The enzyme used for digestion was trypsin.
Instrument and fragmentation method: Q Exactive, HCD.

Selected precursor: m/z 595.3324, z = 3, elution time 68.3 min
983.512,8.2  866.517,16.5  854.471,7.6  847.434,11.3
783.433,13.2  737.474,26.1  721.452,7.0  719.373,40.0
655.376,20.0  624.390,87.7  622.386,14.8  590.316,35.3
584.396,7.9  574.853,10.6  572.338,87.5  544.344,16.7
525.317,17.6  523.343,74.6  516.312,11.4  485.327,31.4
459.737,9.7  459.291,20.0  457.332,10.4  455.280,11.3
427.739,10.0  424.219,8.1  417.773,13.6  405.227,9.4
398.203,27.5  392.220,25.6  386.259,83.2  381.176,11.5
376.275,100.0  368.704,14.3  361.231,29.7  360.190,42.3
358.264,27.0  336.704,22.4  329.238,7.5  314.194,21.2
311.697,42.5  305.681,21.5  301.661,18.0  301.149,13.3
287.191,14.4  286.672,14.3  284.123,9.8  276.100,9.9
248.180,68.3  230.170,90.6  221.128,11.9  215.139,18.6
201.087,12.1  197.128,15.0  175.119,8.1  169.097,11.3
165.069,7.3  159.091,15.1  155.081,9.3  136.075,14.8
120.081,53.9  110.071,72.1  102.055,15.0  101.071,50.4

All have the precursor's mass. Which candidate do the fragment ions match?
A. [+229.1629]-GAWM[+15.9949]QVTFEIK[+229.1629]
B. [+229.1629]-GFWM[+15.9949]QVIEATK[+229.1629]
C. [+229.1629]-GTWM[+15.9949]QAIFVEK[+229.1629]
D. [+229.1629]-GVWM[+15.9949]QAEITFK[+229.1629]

It is D, [+229.1629]-GVWM[+15.9949]QAEITFK[+229.1629]. The counts of b and y ions that match are 3 for A, 2 for B, 2 for C and 10 for D.

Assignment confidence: 99%
Identified fragments:
- 376.275: y(1)
- 523.343: y(2)
- 624.390: y(3)
- 737.474: y(4)
- 866.517: y(5)
- 287.191: b(1)
- 386.259: b(2)
- 572.338: b(3)
- 719.373: b(4)
- 847.434: b(5)
- 655.376: b(4)-CH4SO
- 783.433: b(5)-CH4SO
- 854.471: b(6)-CH4SO
- 983.512: b(7)-CH4SO
- 358.264: a(2)
- 544.344: a(3)
- 101.071: Imm-Q
- 102.055: Imm-E
- 120.081: Imm-F
- 159.091: Imm-W
- 230.170: cleaved tag